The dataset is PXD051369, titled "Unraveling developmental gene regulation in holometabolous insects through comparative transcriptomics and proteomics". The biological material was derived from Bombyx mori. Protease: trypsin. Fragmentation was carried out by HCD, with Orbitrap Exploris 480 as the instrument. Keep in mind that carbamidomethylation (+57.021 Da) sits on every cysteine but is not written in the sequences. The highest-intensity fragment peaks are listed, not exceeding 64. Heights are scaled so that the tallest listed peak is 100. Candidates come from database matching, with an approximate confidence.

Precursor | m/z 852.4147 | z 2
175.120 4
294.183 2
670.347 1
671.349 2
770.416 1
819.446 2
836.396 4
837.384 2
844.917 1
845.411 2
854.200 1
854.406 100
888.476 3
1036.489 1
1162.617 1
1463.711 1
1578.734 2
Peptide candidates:
* KDGDEYNLVTSSTFK 60%
* something else 40%
Observed mass: 1702.815 Da
Annotation:
* 294.183 = y2
* 670.347 = y6